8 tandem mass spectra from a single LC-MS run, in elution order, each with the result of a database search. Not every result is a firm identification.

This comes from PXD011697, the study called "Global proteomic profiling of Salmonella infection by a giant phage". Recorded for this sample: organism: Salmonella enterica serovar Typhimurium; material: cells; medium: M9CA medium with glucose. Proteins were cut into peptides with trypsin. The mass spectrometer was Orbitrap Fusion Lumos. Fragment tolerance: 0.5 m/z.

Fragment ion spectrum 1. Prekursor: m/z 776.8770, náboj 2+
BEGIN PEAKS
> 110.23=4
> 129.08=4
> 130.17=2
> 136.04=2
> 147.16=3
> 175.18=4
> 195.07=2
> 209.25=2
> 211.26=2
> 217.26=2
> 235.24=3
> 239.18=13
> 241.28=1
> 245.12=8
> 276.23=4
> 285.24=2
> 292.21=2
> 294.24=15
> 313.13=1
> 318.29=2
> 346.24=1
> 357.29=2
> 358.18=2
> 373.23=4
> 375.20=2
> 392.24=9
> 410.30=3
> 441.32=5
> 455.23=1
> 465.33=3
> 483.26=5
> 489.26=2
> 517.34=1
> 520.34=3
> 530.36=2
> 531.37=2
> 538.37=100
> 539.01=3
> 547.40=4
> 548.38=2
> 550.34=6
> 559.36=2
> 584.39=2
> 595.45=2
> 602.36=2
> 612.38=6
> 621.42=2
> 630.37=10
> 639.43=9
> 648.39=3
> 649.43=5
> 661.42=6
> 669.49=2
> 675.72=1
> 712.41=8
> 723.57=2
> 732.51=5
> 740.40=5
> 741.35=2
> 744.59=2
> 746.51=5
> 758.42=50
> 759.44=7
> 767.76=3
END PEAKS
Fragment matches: y1 at 147.16, y2 at 276.23, y3 at 373.23, b2 at 235.24, b3 at 292.21, y1-H2O at 129.08, imm. Y at 136.04
Top hit: AYGATTVDNSVTPEK (prob. 90%)
PTMs: none
Matched intensity: 6%
Order not fixed by the main ion series: A1-Y2, A4-T12

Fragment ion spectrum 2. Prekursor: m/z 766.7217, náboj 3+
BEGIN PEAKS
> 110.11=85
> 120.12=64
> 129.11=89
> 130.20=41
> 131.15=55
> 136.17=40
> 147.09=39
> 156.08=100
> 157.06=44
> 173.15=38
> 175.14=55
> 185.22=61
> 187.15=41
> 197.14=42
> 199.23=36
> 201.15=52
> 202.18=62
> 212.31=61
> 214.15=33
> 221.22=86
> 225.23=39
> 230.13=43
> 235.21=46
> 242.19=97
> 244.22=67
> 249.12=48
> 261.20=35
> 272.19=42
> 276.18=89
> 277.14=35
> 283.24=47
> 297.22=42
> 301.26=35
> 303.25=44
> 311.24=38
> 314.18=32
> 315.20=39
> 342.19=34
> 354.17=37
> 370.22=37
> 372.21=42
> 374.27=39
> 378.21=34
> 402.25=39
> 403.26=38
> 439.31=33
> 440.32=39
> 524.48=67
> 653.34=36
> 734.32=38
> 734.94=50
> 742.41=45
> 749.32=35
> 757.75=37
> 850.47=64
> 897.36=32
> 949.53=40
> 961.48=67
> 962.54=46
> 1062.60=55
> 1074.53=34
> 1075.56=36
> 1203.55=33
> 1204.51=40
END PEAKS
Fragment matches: y1 at 147.09, y2 at 261.20, y3 at 374.27, b2 at 242.19, b3 at 370.22, b11 at 1062.60, y1-H2O at 129.11, a2 at 214.15, a3 at 342.19, imm. H at 110.11
Top hit: LQQAGIAVSHGLMMSEAEALNK (prob. 90%)
PTMs: none
Matched intensity: 18%
Order not fixed by the main ion series: L1-Q2, A4-G11, L12-A19

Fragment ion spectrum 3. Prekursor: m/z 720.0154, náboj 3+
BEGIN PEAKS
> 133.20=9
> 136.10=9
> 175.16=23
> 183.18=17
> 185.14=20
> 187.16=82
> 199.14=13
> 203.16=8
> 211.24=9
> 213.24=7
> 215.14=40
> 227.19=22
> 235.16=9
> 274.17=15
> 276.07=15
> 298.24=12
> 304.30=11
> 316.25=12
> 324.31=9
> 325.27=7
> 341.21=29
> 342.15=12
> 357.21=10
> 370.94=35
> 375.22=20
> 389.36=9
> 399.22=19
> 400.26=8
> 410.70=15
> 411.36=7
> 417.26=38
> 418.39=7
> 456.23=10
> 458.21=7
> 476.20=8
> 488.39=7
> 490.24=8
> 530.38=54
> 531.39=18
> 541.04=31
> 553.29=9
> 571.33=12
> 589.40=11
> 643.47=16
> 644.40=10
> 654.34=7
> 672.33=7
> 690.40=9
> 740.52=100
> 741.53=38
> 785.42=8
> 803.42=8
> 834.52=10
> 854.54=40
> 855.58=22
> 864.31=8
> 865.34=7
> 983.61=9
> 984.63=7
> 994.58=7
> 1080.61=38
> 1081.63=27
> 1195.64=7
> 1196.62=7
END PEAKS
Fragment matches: y1 at 175.16, y2 at 304.30, y4 at 530.38, y5 at 643.47, y6 at 740.52, y6++ at 370.94, y7 at 854.54, y8 at 983.61, y9 at 1080.61, y9++ at 541.04, y10 at 1195.64, b2 at 215.14, b3 at 316.25, b7 at 690.40, b8 at 803.42, b3-H2O at 298.24, b5-H2O at 456.23, b6-H2O at 571.33, b7-H2O at 672.33, a2 at 187.16, b4-H2O or y3-H2O at 399.22, y3 or b4 at 417.26, b6 or y10-H2O++ at 589.40, y13++ or b8-H2O at 785.42, y4 iso1 at 531.39, y6 iso1 at 741.53, y7 iso1 at 855.58, y8 iso1 at 984.63, y9 iso1 at 1081.63, y10 iso1 at 1196.62
Top hit: DVTTGDTLC(cam)DPENPIILER (prob. 99%)
PTMs: carbamidomethylation on C9
Matched intensity: 67%
Order not fixed by the main ion series: D1-V2, T4-T7

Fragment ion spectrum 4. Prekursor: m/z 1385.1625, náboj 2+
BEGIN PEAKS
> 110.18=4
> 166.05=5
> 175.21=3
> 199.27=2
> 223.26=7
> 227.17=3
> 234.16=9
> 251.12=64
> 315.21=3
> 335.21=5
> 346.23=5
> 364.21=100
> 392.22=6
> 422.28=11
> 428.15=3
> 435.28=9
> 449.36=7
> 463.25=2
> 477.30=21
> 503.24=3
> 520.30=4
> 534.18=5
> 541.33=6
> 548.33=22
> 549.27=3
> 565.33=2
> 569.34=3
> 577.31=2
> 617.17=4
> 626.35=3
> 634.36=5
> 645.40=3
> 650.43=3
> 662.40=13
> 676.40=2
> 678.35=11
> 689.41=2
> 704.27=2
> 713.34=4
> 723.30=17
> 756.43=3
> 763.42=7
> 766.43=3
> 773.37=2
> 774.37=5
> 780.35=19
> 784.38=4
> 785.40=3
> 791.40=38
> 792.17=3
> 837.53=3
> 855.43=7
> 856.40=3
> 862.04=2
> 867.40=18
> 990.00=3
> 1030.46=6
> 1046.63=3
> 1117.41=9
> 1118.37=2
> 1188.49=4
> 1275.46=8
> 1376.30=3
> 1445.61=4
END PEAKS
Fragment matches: y3 at 335.21, y4 at 422.28, y5 at 569.34, y6 at 626.35, y7 at 723.30, y8 at 780.35, y9 at 867.40, y10 at 1030.46, y11 at 1117.41, y12 at 1188.49, y13 at 1275.46, y15 at 1445.61, y20++ at 990.00, b2 at 251.12, b3 at 364.21, b4 at 477.30, b5 at 548.33, b6 at 662.40, b7 at 791.40, b10 at 1046.63, b2-NH3 at 234.16, b3-H2O at 346.23, b6-NH3 at 645.40, b7-H2O at 773.37, b7-NH3 at 774.37, a2 at 223.26, a4 at 449.36, a5 at 520.30, a6 at 634.36, precursor-H2O++ at 1376.30, imm. H at 110.18, b5 iso1 at 549.27, y11 iso1 at 1118.37
Top hit: LHLIANEPGTYDGISASYSGPGFSGMK (prob. 99%)
PTMs: none
Matched intensity: 78%
Order not fixed by the main ion series: L1-H2, P8-T10, Y11-D12, G13-I14, G25-K27

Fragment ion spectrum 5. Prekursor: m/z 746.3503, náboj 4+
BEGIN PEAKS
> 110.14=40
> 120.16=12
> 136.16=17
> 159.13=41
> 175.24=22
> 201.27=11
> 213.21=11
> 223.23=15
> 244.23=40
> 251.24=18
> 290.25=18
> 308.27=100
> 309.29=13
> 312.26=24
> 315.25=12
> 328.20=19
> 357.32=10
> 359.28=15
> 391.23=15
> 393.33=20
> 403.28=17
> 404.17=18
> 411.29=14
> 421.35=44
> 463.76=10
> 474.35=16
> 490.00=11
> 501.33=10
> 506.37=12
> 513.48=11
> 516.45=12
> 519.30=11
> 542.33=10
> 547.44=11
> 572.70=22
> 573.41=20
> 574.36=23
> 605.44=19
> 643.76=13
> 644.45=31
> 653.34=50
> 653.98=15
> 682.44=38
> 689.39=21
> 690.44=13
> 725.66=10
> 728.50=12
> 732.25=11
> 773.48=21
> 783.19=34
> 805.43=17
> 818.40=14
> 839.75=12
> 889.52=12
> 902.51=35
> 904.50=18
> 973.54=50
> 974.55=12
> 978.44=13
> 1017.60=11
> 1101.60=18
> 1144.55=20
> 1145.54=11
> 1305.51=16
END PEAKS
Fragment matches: y1 at 175.24, y2 at 312.26, y3 at 411.29, y4 at 574.36, y5 at 689.39, y6 at 818.40, y7 at 978.44, y7++ at 490.00, y8++ at 547.44, y10 at 1305.51, y17+++ at 732.25, b3 at 308.27, b4 at 421.35, b9++ at 463.76, b10++ at 513.48, b13++ at 725.66, b14++ at 783.19, b15++ at 839.75, b3-H2O at 290.25, b4-H2O at 403.28, y3-H2O or a4 at 393.33, y10++ or y15+++ at 653.34, imm. H at 110.14, imm. F at 120.16, imm. Y at 136.16
Top hit: GLHIPAVTHVFNYDLPDDC(cam)EDYVHR (prob. 99%)
PTMs: carbamidomethylation on C19
Matched intensity: 45%
Order not fixed by the main ion series: G1-H3, P5-T8, F11-Y13, P16-D17

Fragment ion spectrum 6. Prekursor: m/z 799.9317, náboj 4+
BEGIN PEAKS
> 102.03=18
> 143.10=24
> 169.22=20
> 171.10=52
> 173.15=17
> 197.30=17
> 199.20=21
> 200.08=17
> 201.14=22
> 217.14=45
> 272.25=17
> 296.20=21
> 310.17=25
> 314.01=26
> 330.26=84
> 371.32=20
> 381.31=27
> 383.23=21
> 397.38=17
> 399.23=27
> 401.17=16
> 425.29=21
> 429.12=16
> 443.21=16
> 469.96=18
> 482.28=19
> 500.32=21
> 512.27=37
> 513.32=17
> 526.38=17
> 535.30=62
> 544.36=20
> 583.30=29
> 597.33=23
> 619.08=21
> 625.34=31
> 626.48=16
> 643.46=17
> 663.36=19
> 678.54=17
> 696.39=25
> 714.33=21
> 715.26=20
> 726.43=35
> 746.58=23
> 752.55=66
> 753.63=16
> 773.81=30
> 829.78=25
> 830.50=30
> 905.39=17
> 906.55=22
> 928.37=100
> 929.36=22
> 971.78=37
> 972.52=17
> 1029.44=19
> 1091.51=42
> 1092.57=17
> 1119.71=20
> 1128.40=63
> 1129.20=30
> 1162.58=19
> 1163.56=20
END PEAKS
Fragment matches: y3 at 381.31, y5 at 535.30, y6 at 663.36, y10 at 1091.51, y11 at 1162.58, y15++ at 773.81, y18++ at 928.37, y19++ at 971.78, y20++ at 1029.44, y22++ at 1128.40, y22+++ at 752.55, b2 at 217.14, b3 at 330.26, b4 at 443.21, b5 at 544.36, b6 at 643.46, b2-H2O at 199.20, b4-H2O at 425.29, b5-H2O at 526.38, b6-H2O at 625.34, b7-H2O at 696.39, b6-H2O iso1 at 626.48, y10 iso1 at 1092.57
Top hit: TDLITVAVEPTDSPVIAQALAGEEIKPGPHK (prob. 50%) or TDLITVAVEPTDSPVIAQALAGEELKPGPHK (prob. 50%)

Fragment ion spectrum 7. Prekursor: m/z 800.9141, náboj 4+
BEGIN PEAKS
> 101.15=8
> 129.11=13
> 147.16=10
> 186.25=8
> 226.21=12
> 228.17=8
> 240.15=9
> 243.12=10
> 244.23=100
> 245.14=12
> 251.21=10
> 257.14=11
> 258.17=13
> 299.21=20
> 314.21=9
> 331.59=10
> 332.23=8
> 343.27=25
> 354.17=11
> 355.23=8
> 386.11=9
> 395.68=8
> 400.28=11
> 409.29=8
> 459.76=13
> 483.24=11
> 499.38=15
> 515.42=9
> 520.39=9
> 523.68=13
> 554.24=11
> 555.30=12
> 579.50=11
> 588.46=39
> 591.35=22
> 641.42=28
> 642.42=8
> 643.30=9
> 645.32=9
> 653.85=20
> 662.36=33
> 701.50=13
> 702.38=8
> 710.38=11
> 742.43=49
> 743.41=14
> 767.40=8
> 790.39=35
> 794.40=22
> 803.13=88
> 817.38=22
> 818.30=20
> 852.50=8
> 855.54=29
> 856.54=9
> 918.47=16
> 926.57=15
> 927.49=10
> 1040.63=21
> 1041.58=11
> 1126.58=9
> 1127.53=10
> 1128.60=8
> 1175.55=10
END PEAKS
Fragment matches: y1 at 147.16, y2 at 244.23, y3 at 343.27, y6 at 641.42, y7 at 742.43, y8 at 855.54, y9 at 926.57, y10 at 1040.63, b2 at 251.21, b5 at 520.39, b6 at 591.35, b7 at 662.36, b7++ at 331.59, b8 at 790.39, b8++ at 395.68, b9 at 918.47, b9++ at 459.76, b10++ at 523.68, b11 at 1175.55, b11++ at 588.46, b12++ at 653.85, b13++ at 710.38, b14++ at 767.40, b15++ at 803.13, b16++ at 852.50, y1-H2O at 129.11, y2-H2O at 226.21, y6 iso1 at 642.42, y7 iso1 at 743.41, y8 iso1 at 856.54, y9 iso1 at 927.49, y10 iso1 at 1041.58
Top hit: HIGPDAAQQQEMLNAVGAESLNALTGQIVPK (prob. 99%)
PTMs: none
Matched intensity: 66%
Order not fixed by the main ion series: H1-I2, G3-D5, G17-L21, G26-I28

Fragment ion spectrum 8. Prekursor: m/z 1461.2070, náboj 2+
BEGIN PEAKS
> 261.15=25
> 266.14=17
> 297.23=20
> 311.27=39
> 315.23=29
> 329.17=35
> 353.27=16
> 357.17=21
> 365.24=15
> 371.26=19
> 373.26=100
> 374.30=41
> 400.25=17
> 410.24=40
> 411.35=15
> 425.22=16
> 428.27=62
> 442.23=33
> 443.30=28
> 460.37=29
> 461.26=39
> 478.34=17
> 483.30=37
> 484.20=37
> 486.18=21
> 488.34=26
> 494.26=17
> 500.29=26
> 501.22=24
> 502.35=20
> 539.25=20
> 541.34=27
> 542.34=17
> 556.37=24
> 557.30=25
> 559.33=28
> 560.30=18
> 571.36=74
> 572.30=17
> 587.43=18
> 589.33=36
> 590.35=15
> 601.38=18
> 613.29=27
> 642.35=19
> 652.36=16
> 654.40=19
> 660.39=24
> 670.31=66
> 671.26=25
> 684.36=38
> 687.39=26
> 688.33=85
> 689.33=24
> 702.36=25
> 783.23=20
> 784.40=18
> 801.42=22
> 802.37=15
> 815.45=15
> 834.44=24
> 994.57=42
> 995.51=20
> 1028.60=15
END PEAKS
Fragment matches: y3 at 373.26, y5 at 687.39, y6 at 834.44, y7 at 994.57, b4 at 315.23, b5 at 428.27, b6 at 559.33, b7 at 688.33, b8 at 801.42, y4-H2O at 483.30, b4-H2O at 297.23, b5-H2O at 410.24, b6-H2O at 541.34, a5 at 400.25, a7 at 660.39, b7-H2O or y5-NH3 at 670.31, b5-H2O iso1 at 411.35, b7 iso1 at 689.33, b8 iso1 at 802.37, y7 iso1 at 995.51
Top hit: GAVSLMEIPTTGETLDNVVC(cam)FWQPEK (prob. 90%)
PTMs: carbamidomethylation on C20
Matched intensity: 40%
Order not fixed by the main ion series: G1-S4, P9-V19, W22-Q23, P24-K26